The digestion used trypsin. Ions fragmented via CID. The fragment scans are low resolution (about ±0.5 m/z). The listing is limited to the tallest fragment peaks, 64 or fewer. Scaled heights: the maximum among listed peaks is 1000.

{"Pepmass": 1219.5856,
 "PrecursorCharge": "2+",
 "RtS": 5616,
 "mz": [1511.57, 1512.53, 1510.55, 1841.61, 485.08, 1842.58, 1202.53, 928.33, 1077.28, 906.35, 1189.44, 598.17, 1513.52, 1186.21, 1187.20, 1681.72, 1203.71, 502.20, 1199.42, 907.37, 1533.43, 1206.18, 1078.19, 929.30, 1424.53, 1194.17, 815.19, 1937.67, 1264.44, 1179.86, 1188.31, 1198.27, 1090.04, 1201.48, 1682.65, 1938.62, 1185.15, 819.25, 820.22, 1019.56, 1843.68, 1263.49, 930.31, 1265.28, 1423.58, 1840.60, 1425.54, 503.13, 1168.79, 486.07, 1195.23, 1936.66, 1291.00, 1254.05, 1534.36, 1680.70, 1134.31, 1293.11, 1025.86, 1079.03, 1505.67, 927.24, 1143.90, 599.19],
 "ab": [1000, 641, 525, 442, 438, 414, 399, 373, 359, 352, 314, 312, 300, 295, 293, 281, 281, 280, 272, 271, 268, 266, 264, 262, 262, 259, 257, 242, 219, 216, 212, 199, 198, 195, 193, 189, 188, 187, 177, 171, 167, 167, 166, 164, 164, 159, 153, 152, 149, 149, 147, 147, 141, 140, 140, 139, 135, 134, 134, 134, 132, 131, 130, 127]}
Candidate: [Carbamidomethyl]-DLQAIC[Carbamidomethyl]GLSC[Carbamidomethyl]DELSSMVLELK, probability 70%
Observed mass: 2437.157 Da
Explained peaks: [(1510.55, "y(13)"), (485.08, "b(4)"), (928.33, "b(8)"), (1077.28, "y(19)^2+"), (906.35, "y(8)"), (598.17, "b(5)"), (502.20, "y(4)"), (929.30, "b(8) isotope"), (815.19, "b(7)"), (819.25, "y(7)"), (1019.56, "y(9)"), (1263.49, "y(11)"), (1423.58, "y(12)"), (1840.60, "y(16)"), (486.07, "b(4) isotope"), (1936.66, "b(17)"), (1680.70, "y(15)"), (599.19, "b(5) isotope")]